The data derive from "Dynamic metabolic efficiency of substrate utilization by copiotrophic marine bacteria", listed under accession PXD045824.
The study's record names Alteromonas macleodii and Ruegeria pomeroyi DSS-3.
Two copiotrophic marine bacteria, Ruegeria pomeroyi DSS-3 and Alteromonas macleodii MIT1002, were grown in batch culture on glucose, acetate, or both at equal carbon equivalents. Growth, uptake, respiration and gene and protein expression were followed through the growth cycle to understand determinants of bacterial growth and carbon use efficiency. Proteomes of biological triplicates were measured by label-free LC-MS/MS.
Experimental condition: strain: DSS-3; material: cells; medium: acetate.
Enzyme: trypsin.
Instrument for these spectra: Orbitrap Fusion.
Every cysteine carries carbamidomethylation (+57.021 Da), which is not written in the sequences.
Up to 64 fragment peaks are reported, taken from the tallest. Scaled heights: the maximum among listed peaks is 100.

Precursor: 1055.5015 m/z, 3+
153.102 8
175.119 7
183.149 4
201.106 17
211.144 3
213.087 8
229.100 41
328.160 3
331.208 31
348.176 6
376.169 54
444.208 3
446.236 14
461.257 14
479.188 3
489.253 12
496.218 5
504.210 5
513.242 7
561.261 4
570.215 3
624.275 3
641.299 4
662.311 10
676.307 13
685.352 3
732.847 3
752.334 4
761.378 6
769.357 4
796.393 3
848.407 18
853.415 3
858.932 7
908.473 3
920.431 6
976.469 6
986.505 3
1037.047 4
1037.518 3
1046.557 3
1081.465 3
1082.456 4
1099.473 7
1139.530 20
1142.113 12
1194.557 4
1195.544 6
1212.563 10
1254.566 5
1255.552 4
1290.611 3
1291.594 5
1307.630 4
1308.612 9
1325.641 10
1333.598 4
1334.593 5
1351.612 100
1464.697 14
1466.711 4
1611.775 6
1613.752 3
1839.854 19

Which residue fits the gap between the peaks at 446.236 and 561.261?
The residue matching the gap of 115.025 is aspartate (D), residue mass 115.027.

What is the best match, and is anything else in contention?
GQNNVQGASDAGLIPMFLPDYQSVTDDGVR
How sure: high

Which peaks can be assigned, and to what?
175.119 (y1+ +R); 331.208 (y3+ +GV); 446.236 (y4+ +D); 561.261 (y5+ +D); 662.311 (y6+ +T); 761.378 (y7+ +V); 848.407 (y8+ +S); 976.469 (y9+ +Q); 1139.530 (y10+ +Y); 1254.566 (y11+ +D); 1351.612 (y12+ +P); 676.307 (y12++); 1464.697 (y13+ +L); 732.847 (y13++); 1611.775 (y14+ +F); 1839.854 (y16+ +PM); 920.431 (y16++); 513.242 (b5+); 641.299 (b6+ +Q); 769.357 (b8+ +GA); 1099.473 (b12+); 1212.563 (b13+ +L); 1325.641 (b14+ +I); 1333.598 (y12-H2O+); 1334.593 (y12-NH3+); 496.218 (b5-NH3+); 624.275 (b6-NH3+); 752.334 (b8-NH3+); 1081.465 (b12-H2O+); 1082.456 (b12-NH3+); 1194.557 (b13-H2O+); 1307.630 (b14-H2O+); 1308.612 (b14-NH3+); 183.149 (internal IP-CO); 201.106 (internal PM-CO); 211.144 (internal IP); 213.087 (internal PD); 229.100 (internal PM); 328.160 (internal NNV); 376.169 (internal PMF); 489.253 (internal IPMF); 504.210 (internal PDYQ)

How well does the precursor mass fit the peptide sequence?
That is an error of -1.7 ppm, since the calculated m/z is 1055.5033.

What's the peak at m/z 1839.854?
That peak, m/z 1839.854, is y16+: the last 16 residues (PMFLPDYQSVTDDGVR), charge 1+.

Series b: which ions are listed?
b5, b6, b8, b12, b13 and b14.

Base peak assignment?
The signal at m/z 1351.612 is annotated y12+: the last 12 residues (PDYQSVTDDGVR), charge 1+.